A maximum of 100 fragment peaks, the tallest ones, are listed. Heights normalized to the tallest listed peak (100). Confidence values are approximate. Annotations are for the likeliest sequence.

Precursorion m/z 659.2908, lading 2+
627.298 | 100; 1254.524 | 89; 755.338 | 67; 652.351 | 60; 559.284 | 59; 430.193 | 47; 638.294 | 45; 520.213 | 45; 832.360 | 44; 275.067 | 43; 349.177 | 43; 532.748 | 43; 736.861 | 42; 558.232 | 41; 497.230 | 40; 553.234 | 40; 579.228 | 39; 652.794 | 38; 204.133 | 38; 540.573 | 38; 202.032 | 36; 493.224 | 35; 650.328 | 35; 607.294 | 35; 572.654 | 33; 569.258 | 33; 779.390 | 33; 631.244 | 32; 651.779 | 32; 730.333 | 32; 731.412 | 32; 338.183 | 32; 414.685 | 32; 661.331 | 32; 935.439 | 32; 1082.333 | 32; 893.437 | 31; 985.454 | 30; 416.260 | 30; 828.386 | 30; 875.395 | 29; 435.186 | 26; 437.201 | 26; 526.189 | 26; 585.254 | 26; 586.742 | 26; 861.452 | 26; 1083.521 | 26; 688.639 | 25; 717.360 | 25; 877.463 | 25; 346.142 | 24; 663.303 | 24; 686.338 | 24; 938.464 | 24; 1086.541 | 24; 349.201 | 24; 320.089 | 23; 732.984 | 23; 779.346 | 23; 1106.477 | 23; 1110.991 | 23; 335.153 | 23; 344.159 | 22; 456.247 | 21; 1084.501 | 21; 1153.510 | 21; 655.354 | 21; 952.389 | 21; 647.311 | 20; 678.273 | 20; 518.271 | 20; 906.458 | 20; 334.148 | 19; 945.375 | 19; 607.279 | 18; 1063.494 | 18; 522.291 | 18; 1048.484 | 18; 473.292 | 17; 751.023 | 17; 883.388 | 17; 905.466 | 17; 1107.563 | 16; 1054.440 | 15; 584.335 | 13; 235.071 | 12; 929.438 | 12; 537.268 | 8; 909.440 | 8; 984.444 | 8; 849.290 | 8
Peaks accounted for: y3 = 349.177, y5 = 569.258, y6 = 755.338, y7 = 883.388, y8 = 984.444, y9 = 1083.521, b2 = 235.071, b3 = 334.148, b4 = 435.186, b8-NH3 = 952.389, precursor-CH4SO++ = 627.298
First choice: SM[Oxidation]VTQWGYSDK (confidence 90%)
Modified residues: oxidation on M2
Elemental formula: C57H84N14O20S
Mass error: -2.8 ppm
Explained intensity: 14%
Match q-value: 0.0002
Source protein: ATP-dependent zinc metalloprotease FtsH (ftsH, Q57BI9)
Location: 506-516
Organism: Brucella abortus
Neutral mass: 1316.567 Da

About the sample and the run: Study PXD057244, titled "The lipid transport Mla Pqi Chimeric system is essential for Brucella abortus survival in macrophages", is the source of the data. In terms of species, the sample is from Brucella abortus. Experimental condition: material: cell lysate; extract: Strep-tag affinity pull-down of MpcA (MagStrep XT beads). The digestion used trypsin. For these measurements the instrument was timsTOF Pro.